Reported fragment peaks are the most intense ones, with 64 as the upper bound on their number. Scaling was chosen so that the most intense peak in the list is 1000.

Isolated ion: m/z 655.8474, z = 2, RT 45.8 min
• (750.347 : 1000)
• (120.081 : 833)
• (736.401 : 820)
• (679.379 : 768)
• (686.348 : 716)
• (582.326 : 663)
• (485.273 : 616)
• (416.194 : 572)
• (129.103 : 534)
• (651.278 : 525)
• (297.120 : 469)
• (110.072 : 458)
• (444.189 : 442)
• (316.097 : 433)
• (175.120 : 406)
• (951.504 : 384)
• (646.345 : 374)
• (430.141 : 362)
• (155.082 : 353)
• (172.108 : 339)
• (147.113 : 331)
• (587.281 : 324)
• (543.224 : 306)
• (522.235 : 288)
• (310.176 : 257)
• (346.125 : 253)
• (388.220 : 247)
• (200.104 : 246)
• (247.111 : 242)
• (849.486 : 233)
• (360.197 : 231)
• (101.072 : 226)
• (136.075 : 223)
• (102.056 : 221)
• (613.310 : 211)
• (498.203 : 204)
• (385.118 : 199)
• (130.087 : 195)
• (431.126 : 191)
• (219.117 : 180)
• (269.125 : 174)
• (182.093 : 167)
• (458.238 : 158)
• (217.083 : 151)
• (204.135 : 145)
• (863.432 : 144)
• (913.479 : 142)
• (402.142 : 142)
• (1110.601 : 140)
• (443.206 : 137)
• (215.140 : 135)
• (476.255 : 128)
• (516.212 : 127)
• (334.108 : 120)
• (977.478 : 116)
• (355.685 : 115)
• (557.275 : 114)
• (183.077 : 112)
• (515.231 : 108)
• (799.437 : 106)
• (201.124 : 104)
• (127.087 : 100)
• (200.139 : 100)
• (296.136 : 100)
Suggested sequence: QAGGFLGPPPPSGK at M+1, 90%
Elemental formula: C60H92N16O17 | Theoretical neutral mass: 1308.6826 Da | Intensity explained: 48% | Bonds covered: 9 of 13 | Precursor neutral mass: 1309.680 Da (M+1 peak) | Order taken from the database: Q1-A2, G3-F5, P11-S12
Annotation: 101.072: a1, 120.081: immonium F, 127.087: int. GP-28, 129.103: y1-18, 130.087: y1-17, 147.113: y1, 155.082: int. GP, 172.108: a2, 182.093: b2-18, 183.077: b2-17, 200.104: b2, 204.135: y2, 296.136: b4-18, 297.120: b4-17, 388.220: y4, 443.206: b5-18, 444.189: b5-17, 476.255: int. PPPPS, 485.273: y5, 557.275: b6-17, 582.326: y6, 613.310: b7-18, 646.345: precursor-18^2+, 679.379: y7, 736.401: y8, 849.486: y9, 1110.601: y12
Likely interfering peptide: EGM[+15.9949]NIVEAM[+15.9949]ER (2+, m/z 655.79): 175.120: y1, 334.108: b3, 522.235: y4, 651.278: y5, 750.347: y6, 863.432: y7, 977.478: y8

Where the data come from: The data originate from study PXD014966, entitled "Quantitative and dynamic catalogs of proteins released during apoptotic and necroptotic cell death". The sample was taken from Homo sapiens. Conditions of this sample: treatment: vehicle (DMSO); time: 7 h; method: label-free. Protein digestion was performed with trypsin. Note that fragmentation was by HCD.